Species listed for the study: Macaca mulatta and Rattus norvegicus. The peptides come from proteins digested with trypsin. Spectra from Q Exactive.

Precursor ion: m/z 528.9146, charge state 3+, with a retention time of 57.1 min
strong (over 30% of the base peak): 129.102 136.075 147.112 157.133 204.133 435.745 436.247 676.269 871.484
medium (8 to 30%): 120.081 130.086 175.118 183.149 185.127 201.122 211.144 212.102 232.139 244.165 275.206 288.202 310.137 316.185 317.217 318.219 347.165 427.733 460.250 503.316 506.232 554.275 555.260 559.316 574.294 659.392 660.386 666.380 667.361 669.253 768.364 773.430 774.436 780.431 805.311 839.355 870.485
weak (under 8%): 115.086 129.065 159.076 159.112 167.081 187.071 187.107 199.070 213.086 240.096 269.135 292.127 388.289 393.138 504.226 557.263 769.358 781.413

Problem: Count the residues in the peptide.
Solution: Length: 13 residues.

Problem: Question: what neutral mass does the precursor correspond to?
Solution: 1583.722 Da [(m/z − 1.00728) × 3].

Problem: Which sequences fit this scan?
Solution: M[Oxidation]RAEDGENYDIKK
Probability correct: 0.99

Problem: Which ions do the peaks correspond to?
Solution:
129.102 → y1-H2O
147.112 → y1
136.075 → imm(Y)
676.269 → b6
130.086 → y1-NH3
666.380 → y5
503.316 → y4
805.311 → b7
275.206 → y2
504.226 → b4
393.138 → int(NYD)
388.289 → y3

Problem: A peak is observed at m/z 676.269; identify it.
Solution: Ion: b6. m/z: 676.269. Corresponds to the first 6 residues (MRAEDG), charge 1+.

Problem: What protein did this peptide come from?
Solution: Tubulin-specific chaperone A (TBCA, H9EXE9, Macaca mulatta), residues 40 to 52; it is shared, with other genes numbering 1.